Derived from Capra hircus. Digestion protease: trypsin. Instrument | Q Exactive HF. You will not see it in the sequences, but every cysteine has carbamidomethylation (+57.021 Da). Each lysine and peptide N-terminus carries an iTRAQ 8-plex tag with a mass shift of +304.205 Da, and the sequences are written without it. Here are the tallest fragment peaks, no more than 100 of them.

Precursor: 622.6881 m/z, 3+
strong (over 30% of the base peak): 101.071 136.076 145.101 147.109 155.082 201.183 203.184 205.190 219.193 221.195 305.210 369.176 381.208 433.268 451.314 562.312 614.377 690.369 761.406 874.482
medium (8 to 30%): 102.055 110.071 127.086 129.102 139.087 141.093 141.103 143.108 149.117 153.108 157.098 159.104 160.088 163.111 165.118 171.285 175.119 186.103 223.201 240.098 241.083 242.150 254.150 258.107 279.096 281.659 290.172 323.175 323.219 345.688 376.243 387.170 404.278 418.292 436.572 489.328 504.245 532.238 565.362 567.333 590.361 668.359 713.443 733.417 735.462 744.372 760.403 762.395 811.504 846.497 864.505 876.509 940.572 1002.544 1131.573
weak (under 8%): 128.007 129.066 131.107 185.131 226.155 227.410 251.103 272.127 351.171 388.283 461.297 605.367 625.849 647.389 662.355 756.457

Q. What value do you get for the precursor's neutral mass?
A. 1865.042 Da, the result of (m/z minus 1.00728) times 3.

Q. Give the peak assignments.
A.
immonium Q	101.071
immonium E	102.055
whole tag	305.210
b1	433.268
y1	451.314
b2	562.312
y2	565.362
b3	690.369
y4	735.462
b4-NH3	744.372
b4	761.406
y5-H2O	846.497
y5	864.505
b5	874.482
b6	1002.544
b7	1131.573

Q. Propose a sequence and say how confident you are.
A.
1) QEQALQELGNK (0.99)

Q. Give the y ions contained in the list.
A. y1, y2, y4 and y5.

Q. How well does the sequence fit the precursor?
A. The calculated value is m/z 622.6895, and the resulting error is -2.3 ppm.

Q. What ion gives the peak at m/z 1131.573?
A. m/z 1131.573, ion b7, the first 7 residues (QEQALQE), charge 1+.